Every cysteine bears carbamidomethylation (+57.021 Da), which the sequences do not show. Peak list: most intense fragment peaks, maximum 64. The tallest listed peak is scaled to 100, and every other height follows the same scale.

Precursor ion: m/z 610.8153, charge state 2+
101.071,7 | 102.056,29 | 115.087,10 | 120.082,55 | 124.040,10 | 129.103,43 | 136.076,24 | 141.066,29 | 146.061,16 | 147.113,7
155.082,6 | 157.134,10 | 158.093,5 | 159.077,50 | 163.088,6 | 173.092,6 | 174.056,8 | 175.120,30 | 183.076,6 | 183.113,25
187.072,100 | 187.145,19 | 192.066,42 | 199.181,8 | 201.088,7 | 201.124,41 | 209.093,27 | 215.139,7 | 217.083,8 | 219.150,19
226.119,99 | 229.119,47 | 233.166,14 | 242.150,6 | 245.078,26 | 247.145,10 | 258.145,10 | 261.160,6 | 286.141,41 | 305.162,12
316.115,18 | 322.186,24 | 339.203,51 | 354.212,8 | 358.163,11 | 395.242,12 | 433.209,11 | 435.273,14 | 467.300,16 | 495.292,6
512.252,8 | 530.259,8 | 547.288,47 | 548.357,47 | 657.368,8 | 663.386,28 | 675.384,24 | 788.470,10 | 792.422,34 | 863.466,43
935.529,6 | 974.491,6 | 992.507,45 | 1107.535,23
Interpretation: LDEAEDLLFR, probability 99%
Modifications: none; Formula: C54H85N13O19; Error: +6.2 ppm; Explained intensity: 36%; Bonds covered: 9 of 9; From protein: Flagellar Assembly Protein A N-terminal region domain-containing protein (HMPREF9195_01537, A0AA87NLS8); Protein positions: 169-178
Annotation:
imm. E 102.056
imm. F 120.082
y1-NH3 158.093
y1 175.120
a2 201.124
b2 229.119
y2-NH3 305.162
int. DEA 316.115
y2 322.186
b3 358.163
y3 435.273
y4 548.357
y5 663.386
y6 792.422
y7 863.466
y8-H2O 974.491
y8 992.507
y9 1107.535

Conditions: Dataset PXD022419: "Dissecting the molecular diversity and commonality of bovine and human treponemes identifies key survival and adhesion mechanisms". Enzyme: trypsin. Mass spectrometer: Q Exactive.